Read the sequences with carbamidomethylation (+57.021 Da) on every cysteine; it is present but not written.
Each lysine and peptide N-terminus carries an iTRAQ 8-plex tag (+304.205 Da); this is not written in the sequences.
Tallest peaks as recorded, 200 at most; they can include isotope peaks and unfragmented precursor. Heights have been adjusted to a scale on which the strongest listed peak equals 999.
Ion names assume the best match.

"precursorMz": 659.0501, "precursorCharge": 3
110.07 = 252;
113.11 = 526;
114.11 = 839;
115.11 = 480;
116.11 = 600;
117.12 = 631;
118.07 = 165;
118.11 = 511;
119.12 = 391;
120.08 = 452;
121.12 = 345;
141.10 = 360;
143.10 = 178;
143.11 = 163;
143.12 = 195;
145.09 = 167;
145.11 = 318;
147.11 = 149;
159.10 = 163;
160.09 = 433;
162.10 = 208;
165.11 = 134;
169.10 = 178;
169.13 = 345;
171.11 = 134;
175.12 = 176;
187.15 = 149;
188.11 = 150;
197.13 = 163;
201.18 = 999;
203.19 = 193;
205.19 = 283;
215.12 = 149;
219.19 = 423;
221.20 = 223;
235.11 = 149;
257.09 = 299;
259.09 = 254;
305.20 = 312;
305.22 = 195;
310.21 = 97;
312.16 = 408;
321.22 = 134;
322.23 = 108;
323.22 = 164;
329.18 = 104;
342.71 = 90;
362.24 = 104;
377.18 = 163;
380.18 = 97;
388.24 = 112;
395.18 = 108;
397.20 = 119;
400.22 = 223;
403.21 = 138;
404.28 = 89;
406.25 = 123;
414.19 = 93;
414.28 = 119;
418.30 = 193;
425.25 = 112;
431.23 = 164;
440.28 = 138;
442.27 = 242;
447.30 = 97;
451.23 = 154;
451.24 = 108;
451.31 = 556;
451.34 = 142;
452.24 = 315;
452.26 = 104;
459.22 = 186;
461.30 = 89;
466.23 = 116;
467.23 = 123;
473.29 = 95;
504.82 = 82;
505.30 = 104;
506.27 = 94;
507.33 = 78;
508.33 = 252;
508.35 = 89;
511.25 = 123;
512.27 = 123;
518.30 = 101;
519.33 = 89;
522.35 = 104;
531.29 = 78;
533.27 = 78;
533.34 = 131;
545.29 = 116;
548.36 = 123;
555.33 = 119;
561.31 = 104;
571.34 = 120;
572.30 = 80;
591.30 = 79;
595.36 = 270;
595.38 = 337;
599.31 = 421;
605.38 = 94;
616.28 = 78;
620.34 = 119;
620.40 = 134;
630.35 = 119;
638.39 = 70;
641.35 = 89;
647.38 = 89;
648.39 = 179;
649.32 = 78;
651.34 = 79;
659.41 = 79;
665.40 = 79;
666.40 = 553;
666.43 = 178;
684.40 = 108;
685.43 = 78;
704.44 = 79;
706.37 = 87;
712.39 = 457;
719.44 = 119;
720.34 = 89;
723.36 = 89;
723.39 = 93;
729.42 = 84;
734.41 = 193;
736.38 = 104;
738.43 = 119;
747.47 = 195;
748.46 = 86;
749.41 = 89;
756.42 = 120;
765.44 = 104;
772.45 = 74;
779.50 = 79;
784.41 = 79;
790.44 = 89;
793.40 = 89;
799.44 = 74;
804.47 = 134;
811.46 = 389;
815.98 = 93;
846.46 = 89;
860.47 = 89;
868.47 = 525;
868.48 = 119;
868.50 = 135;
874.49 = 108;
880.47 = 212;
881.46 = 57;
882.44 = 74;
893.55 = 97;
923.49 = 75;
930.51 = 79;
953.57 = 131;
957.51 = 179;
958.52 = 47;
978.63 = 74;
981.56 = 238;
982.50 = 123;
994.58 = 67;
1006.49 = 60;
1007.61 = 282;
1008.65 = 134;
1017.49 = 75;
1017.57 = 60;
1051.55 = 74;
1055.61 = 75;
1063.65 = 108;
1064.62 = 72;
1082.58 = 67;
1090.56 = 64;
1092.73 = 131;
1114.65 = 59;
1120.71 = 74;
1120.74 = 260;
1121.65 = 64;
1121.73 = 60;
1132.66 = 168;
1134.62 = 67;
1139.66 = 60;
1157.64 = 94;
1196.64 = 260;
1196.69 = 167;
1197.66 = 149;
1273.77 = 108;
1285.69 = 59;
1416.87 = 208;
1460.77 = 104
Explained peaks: {"114.11": "tag reporter", "117.12": "tag reporter", "116.11": "tag reporter", "451.31": "y1", "666.40": "y4", "113.11": "tag reporter", "118.11": "tag reporter", "115.11": "tag reporter", "712.39": "b3", "599.31": "b2", "119.12": "tag reporter", "811.46": "b4", "121.12": "tag reporter", "452.24": "b1", "1196.64": "b9", "508.33": "y2", "981.56": "b6", "648.39": "y4-H2O", "1132.66": "b9-CH4SO", "953.57": "a6", "868.48": "b5", "684.40": "a3", "994.58": "y8"}
Leading candidate: M(+15.99)FLVGLTGGIASGK, probability 0.99
Chemical formula: C75[13C]14H151N21[15N]2O24S
Calculated monoisotopic mass: 1974.1433 Da
Cleavages seen: 10 of 13
Protein's organism: Mus musculus

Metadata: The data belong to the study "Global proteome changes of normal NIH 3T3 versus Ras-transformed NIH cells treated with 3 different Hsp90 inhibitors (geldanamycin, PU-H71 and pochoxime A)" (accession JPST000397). The sample analysed here came from Mus musculus. Protease: trypsin. These spectra were measured on TripleTOF 5600.